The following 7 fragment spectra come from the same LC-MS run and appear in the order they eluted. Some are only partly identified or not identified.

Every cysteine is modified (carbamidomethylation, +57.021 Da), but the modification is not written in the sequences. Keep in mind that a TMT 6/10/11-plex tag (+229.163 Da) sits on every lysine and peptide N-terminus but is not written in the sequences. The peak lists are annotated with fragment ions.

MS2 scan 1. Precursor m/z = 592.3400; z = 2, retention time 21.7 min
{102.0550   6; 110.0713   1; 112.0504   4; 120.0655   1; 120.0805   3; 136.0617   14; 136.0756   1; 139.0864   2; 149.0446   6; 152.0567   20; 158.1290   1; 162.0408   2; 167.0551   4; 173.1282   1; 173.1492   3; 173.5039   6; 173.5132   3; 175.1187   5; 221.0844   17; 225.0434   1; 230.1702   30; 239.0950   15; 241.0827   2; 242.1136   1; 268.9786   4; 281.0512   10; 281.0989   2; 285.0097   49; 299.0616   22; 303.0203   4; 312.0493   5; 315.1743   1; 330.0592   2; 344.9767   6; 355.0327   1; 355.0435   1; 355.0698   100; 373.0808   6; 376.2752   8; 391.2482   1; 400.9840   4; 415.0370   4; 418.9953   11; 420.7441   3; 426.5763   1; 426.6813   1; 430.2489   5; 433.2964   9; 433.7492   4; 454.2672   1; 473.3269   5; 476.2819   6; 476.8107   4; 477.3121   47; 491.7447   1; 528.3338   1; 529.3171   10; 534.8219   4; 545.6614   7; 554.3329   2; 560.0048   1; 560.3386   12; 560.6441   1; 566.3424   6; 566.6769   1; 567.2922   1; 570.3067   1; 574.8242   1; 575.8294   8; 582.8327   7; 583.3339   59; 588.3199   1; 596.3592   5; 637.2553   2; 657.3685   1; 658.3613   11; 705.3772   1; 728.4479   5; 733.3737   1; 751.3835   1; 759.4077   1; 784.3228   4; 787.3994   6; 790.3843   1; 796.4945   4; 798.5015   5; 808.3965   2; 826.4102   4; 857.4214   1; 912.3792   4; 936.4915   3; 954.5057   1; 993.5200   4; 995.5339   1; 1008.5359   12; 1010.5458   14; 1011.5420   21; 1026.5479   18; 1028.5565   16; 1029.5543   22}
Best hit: no reliable match

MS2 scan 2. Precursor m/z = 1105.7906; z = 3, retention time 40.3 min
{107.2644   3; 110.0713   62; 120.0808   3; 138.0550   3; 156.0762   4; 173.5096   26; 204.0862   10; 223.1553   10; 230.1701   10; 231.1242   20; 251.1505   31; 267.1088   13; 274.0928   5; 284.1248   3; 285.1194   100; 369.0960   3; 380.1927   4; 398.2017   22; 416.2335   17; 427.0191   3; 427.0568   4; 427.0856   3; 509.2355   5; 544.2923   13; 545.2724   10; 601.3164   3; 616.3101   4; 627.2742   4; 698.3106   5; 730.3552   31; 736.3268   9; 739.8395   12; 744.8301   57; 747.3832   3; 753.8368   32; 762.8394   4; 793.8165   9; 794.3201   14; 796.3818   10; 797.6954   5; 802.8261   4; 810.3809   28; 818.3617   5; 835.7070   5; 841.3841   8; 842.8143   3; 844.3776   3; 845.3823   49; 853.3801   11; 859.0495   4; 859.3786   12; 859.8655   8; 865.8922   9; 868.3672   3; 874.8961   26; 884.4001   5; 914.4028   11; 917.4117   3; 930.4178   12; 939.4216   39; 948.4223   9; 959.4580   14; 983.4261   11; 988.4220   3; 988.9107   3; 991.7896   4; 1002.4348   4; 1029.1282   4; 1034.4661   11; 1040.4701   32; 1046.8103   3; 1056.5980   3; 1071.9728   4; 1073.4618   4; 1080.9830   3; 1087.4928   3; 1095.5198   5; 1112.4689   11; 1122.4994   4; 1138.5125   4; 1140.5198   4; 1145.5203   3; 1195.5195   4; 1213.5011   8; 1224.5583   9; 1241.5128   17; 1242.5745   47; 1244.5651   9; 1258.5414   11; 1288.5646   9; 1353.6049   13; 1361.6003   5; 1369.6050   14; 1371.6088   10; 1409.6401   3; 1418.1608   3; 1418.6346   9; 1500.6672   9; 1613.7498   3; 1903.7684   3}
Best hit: no peptide assigned

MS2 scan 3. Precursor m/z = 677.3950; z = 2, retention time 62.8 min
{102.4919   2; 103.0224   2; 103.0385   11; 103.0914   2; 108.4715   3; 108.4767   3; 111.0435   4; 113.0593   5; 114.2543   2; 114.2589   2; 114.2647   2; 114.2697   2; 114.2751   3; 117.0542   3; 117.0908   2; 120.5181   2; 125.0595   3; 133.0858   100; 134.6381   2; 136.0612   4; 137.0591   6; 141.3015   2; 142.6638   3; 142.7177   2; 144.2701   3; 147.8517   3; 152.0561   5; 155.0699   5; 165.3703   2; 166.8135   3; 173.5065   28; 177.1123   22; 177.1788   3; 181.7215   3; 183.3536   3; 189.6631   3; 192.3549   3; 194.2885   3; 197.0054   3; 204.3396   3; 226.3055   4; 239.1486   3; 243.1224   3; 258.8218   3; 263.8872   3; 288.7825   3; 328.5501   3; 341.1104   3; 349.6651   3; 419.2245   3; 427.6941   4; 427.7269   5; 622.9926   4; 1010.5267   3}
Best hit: unidentified

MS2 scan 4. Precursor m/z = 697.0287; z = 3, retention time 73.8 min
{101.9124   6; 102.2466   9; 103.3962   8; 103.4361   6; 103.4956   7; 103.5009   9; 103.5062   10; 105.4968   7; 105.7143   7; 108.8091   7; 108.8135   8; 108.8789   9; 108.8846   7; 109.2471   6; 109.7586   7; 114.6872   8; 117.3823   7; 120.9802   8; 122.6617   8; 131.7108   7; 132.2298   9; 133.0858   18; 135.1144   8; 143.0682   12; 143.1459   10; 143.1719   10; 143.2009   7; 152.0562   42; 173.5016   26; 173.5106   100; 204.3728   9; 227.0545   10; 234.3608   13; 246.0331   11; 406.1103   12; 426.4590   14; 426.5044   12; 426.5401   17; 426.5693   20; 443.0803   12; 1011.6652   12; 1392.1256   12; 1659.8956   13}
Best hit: unassigned

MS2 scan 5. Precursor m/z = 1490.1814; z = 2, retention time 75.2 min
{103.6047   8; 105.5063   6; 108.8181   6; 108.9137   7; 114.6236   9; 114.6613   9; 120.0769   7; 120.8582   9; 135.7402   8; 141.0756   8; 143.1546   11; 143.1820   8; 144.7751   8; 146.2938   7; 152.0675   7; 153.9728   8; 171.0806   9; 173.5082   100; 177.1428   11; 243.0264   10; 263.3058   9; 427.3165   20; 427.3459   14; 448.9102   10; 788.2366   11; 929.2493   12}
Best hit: not identified

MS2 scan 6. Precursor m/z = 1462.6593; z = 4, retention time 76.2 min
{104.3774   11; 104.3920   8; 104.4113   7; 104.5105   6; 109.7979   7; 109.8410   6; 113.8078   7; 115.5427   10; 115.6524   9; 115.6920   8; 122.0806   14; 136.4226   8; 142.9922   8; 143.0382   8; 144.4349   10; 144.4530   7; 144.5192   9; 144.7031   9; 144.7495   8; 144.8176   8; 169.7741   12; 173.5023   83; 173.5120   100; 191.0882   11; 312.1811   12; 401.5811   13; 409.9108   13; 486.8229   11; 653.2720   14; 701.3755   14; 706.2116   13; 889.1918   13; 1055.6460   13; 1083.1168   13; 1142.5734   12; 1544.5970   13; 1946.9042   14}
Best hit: unknown

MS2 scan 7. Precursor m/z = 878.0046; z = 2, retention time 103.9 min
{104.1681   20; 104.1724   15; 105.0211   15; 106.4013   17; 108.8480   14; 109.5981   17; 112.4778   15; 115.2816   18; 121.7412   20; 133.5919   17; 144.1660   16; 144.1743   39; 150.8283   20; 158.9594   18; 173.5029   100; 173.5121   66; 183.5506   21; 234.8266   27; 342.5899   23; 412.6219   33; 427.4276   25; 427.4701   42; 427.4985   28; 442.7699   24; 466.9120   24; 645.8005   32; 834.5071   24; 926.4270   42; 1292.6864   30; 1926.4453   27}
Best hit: not identified

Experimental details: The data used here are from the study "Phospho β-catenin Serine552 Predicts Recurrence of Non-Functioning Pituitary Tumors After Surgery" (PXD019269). Species: Homo sapiens. SDS lysis of frozen tumour tissue, pooling per subgroup, trypsin digestion, TMT 4-plex labelling, basic pH RP fractionation into 12 fractions, TiO2 phosphopeptide enrichment; nanoLC-MS/MS on Orbitrap Fusion/Velos, HCD, data-dependent. The sample: material: pituitary tumour tissue; clinical group: non-functioning pituitary tumour; extract: TiO2 phosphopeptide enrichment; tmt channels: non-invasive/non-recurrent (126), invasive (127, 129), recurrent (130); fraction: bRPLC fraction 6. The sample was digested using trypsin. These are HCD spectra.